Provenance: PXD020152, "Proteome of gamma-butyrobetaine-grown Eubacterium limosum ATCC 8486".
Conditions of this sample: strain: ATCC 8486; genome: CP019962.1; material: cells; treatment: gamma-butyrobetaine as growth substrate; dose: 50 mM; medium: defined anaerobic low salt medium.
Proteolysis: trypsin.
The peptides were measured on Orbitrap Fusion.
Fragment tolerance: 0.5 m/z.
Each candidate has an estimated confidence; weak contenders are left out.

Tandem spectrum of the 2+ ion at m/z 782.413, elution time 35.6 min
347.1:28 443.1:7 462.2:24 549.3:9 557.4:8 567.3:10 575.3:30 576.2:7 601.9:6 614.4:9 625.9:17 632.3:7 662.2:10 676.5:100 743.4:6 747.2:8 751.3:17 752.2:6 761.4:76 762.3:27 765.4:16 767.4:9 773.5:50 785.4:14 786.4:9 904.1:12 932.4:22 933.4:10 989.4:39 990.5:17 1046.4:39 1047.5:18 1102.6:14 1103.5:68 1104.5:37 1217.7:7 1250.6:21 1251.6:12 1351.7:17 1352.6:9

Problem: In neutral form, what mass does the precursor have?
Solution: By the relation M = (m/z − 1.00728) × 2, M is 1562.811 Da.

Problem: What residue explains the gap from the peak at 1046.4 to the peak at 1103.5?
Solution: The residue matching the gap of 57.1 is glycine (G), residue mass 57.0.

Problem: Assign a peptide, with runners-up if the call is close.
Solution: {"IVTFGGGFPIIDGDR": "confident"}

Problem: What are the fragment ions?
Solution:
347.1 → y3
443.1 → b4-H2O
462.2 → y4
575.3 → y5 or b6
625.9 → y12++
632.3 → b7
676.5 → y13++
761.4 → b8-H2O
762.3 → b8-H2O isotope
767.4 → y7-H2O
773.5 → parent-H2O++
785.4 → y7
786.4 → y7 isotope
932.4 → y8
933.4 → y8 isotope
989.4 → y9
990.5 → y9 isotope
1046.4 → y10
1047.5 → y10 isotope
1102.6 → b11
1103.5 → y11
1104.5 → y11 isotope
1217.7 → b12
1250.6 → y12
1251.6 → y12 isotope
1351.7 → y13
1352.6 → y13 isotope

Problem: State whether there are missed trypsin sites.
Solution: None.

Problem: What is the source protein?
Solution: DNA polymerase III subunit delta (B2M23_15980, A0AAC9QWA2), residues 95 to 109.